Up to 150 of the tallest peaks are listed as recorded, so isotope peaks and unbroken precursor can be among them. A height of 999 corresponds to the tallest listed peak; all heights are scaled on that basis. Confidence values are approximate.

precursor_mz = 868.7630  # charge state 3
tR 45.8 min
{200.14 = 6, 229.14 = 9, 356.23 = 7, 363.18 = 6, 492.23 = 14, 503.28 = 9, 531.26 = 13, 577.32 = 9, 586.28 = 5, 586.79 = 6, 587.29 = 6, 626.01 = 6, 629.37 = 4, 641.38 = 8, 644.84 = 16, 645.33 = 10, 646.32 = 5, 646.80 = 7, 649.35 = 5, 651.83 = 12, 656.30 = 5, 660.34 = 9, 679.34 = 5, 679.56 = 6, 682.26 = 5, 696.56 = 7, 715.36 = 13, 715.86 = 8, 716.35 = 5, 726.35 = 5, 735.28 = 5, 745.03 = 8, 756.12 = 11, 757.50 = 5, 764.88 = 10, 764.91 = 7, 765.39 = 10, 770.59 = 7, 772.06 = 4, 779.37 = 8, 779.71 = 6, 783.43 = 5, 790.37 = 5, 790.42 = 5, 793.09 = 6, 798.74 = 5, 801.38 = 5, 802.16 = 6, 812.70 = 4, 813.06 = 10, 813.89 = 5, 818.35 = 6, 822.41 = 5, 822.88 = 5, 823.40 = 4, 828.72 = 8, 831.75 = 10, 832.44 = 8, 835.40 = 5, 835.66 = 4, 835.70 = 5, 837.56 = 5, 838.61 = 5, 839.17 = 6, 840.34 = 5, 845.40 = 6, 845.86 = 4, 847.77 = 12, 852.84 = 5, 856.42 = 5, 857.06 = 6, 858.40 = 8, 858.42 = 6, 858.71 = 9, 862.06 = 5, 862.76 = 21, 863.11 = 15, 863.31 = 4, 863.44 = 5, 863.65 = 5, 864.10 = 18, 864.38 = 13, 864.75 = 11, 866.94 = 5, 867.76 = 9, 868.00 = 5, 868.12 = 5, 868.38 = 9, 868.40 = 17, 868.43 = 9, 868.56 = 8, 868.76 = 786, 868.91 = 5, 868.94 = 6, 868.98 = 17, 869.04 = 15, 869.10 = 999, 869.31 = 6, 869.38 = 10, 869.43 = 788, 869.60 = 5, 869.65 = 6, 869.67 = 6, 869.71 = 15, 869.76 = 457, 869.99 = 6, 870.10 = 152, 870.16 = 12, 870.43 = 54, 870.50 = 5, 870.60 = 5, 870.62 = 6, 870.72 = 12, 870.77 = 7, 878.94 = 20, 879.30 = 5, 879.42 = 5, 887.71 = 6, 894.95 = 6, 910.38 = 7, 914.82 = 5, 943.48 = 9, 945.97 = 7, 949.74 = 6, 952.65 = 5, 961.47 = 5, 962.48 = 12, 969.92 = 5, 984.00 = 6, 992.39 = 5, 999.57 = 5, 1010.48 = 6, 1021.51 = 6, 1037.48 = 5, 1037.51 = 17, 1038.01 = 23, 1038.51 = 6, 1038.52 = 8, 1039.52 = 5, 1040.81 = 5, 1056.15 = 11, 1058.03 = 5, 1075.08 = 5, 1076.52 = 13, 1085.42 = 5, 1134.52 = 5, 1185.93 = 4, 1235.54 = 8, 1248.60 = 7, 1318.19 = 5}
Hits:
1) LGVNM[Oxidation]PSTDKLQEVDLEVQSEEK - 90%
Modifications: oxidation on M5
Molecular formula: C109H182N28O43S
Calculated mass: 2603.2636 Da
Explained intensity: 23%
Protein: Granzyme B (granzyme 2, cytotoxic T-lymphocyte-associated serine esterase 1) (GZMB, E1BLE0)
Protein positions: 149-171
Stretches of unproven order: L1-M5, P6-S7, D9-L11, Q12-V14, V18-Q19, S20-K23
Labelled peaks: 492.23 (y(4)), 531.26 (b(5)), 586.79 (b(11)(2+)), 715.36 (b(7)), 764.88 (b(14)(2+)), 813.89 (b(15)-17(2+)), 822.41 (b(15)(2+)), 862.76 (parent-18(3+)), 868.76 (parent(3+)), 878.94 (b(16)(2+)), 894.95 (y(15)(2+)), 943.48 (b(17)(2+)), 961.47 (y(8)), 984.00 (b(18)-18(2+)), 1037.51 (y(18)(2+)), 1038.01 (y(18)(2+) M+1), 1038.52 (y(18)(2+) M+2), 1076.52 (y(9))

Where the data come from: The sample derives from Bos taurus. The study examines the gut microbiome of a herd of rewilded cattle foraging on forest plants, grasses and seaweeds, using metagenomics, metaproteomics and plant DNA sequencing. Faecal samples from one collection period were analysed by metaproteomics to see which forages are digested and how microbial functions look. Sample details: material: feces; setting: rewilded free-ranging herd, forest and coastal foraging; extract: microbial cell protein, in-gel tryptic digest. enzyme=trypsin. These spectra were measured on timsTOF Pro.